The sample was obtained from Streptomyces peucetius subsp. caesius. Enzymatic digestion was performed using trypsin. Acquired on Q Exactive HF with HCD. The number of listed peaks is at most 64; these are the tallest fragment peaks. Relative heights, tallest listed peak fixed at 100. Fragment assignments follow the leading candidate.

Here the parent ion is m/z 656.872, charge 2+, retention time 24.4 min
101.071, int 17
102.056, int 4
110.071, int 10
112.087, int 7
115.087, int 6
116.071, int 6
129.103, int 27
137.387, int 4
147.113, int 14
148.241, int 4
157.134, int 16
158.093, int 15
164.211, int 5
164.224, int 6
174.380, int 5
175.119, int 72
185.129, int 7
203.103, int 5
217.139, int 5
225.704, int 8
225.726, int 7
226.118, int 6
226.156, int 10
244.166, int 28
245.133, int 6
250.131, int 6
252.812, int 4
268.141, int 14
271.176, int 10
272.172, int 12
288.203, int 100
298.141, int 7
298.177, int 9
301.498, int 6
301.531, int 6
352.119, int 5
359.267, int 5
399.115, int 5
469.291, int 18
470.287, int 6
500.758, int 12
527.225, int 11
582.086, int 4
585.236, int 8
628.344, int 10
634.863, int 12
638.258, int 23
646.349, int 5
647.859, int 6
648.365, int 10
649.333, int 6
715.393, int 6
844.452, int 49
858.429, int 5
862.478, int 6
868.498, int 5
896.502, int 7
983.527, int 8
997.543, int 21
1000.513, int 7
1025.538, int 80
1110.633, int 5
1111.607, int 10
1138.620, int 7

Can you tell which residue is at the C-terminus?
Arginine (R).

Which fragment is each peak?
ion	m/z
immonium Q	101.07
immonium E	102.06
immonium R-NH3	112.09
a2	157.13
y1-NH3	158.09
y1	175.12
b2	185.13
y2-NH3	271.18
y2	288.20
b4	469.29
y6-H2O	628.34
y6	646.35
precursor-H2O++	647.86
precursor-NH3++	648.37
y8	844.45
a9	868.50
b9	896.50
y9-NH3	983.53
a10	997.54
b10	1025.54
a11	1110.63
b11	1138.62

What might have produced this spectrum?
ALQRPTGATEIR (99%)

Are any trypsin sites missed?
No site was missed.

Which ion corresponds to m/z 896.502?
That's b9 at m/z 896.502, in other words the first 9 residues (ALQRPTGAT), charge 1+.

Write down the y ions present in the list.
y1, y2, y6 and y8.